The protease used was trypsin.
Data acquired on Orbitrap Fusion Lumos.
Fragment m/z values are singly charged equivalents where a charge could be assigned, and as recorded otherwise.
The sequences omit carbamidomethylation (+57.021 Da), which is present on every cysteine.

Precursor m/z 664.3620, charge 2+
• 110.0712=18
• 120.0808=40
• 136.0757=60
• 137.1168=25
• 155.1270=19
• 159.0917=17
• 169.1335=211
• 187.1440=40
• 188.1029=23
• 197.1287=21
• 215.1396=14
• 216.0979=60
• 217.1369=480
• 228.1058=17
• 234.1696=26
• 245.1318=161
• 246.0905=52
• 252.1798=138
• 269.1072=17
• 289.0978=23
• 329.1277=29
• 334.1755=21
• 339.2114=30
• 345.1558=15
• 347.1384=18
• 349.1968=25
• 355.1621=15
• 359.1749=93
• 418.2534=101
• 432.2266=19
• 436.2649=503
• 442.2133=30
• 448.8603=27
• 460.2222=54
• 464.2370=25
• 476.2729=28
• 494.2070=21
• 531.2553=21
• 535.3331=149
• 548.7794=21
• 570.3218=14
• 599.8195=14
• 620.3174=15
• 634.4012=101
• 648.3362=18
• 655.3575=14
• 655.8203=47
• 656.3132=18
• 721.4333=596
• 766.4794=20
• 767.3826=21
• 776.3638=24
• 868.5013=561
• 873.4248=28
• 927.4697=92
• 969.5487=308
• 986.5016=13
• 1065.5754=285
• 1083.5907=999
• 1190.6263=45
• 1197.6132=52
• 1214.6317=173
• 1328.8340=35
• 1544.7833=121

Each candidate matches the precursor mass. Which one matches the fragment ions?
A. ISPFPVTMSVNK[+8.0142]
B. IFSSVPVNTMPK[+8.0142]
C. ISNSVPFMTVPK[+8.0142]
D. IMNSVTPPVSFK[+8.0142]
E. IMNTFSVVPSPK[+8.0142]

The answer is E, IMNTFSVVPSPK[+8.0142]. The b and y ion matches total 2 for A, 4 for B, 3 for C, 6 for D and 14 for E.

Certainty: 99%
Fragment ions:
1083.5907,y10
721.4333,y7
868.5013,y8
436.2649,y4
217.1369,a2
969.5487,y9
1065.5754,y10-H2O
169.1335,VP-CO internal
1214.6317,y11
245.1318,b2
535.3331,y5
252.1798,y2
418.2534,y4-H2O
634.4012,y6
359.1749,b3
216.0979,NT internal
460.2222,b4
246.0905,MN internal
1197.6132,y11-NH3
120.0808,imm. F
442.2133,b4-H2O
339.2114,y3
329.1277,MNT-H2O internal
476.2729,y9-H2O²⁺
234.1696,y2-H2O
137.1168,y1-H2O
776.3638,b7-NH3
188.1029,NT-CO internal
494.2070,MNTF internal
334.1755,FSV internal
197.1287,VP internal
432.2266,a4
155.1270,y1
347.1384,MNT internal
655.3575,precursor-H2O²⁺